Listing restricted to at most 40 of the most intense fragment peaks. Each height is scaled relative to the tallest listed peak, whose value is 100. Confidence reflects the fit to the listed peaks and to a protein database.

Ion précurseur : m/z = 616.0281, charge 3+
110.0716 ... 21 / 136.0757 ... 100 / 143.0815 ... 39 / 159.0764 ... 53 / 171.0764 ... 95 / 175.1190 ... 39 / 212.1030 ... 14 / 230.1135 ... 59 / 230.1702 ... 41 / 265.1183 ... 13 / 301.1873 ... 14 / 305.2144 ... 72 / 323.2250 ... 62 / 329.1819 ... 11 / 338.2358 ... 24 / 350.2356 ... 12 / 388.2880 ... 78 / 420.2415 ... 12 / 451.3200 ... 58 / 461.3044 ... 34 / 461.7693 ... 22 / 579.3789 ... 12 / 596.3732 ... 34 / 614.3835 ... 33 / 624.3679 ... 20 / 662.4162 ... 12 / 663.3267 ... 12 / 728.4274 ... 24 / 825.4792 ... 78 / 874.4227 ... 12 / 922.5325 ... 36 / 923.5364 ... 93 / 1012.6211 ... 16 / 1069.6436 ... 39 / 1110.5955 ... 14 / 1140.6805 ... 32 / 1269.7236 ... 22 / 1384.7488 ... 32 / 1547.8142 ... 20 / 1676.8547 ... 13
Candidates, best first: {"TGAVYK[+304.2071]PPNYK[+304.2071]": "99%"}
Modified residues: a TMTpro tag on K6 and a TMTpro tag on K11; Molecular formula: C74[13C]14H138N16[15N]4O22; Error: -1.1 ppm; Share of listed intensity explained: 49%; Backbone bonds with an ion: 8 of 10; Measured neutral mass: 1845.062 Da; Order not shown by the fragments: T1-G2, Y5-K6
Ions assigned:
451.3200 y1
614.3835 y2
728.4274 y3
825.4792 y4
922.5325 y5
461.7693 y5^2
159.0764 b2
230.1135 b3
329.1819 b4
596.3732 y2-H2O
212.1030 b3-H2O
301.1873 a4
923.5364 precursor^2
136.0757 immonium Y
305.2144 whole tag

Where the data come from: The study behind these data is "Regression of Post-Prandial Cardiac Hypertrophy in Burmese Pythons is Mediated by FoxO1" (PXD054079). Organism(s): Python bivittatus. Experimental condition: material: heart ventricle tissue; mixed: pooled feeding timepoints (TMT multiplex). The proteins underwent trypsin digestion. Instrument = Q Exactive HF-X. Fragment peaks have been charge-reduced to 1+ wherever their charge could be determined.